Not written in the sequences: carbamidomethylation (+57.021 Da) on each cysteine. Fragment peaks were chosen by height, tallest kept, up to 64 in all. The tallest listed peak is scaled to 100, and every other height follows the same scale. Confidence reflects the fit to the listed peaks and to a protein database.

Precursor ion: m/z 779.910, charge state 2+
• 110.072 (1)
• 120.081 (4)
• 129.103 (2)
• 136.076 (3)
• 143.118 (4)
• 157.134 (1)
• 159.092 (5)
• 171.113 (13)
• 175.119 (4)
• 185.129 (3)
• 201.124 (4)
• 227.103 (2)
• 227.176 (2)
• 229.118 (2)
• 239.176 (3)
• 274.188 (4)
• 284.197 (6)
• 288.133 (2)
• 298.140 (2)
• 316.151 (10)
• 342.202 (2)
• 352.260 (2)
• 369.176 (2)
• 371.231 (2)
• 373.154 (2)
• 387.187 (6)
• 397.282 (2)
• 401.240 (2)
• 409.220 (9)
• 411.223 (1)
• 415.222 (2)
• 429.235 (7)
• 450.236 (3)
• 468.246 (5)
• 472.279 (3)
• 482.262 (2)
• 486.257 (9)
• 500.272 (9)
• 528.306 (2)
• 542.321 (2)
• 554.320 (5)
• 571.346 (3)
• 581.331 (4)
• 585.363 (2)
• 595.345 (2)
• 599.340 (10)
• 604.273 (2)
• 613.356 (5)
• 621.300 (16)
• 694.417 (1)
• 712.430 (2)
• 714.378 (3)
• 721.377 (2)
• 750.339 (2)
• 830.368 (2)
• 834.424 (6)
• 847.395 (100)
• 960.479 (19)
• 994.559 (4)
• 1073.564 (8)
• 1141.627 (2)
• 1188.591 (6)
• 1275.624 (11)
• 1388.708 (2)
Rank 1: VALSDLLPEPDFSR (confidence 99%)
Modifications: none; Elemental formula: C70H111N17O23; Share of listed intensity explained: 78%; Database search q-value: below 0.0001; Source protein: Erythronate-4-phosphate dehydrogenase (pdxB, Q7N2B2); Observed mass: 1557.805 Da
Peak annotations: 847.395 = y7; 960.479 = y8; 621.300 = y5; 171.113 = b2; 1275.624 = y11; 316.151 = internal LSD; 599.340 = b6; 409.220 = y3; 486.257 = b5; 1073.564 = y9; 429.235 = internal LSDL; 1188.591 = y10; 284.197 = b3; 387.187 = internal ALSD; 468.246 = b5-H2O; 143.118 = a2; 201.124 = internal LS; 581.331 = b6-H2O; 120.081 = immonium F; 175.119 = y1; 571.346 = a6; 185.129 = internal AL; 298.140 = internal LSD-H2O; 1388.708 = y12; 227.176 = internal LL; 229.118 = internal DL; 712.430 = b7; 830.368 = y7-NH3; 604.273 = y5-NH3; 227.103 = internal PE; 371.231 = b4; 750.339 = y6; 721.377 = y13-H2O++; 342.202 = internal DLL; 157.134 = internal AL-CO; 694.417 = b7-H2O

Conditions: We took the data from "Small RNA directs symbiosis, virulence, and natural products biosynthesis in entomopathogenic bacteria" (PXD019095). Species of origin: Photorhabdus laumondii. Digest: trypsin. Which instrument? Q Exactive.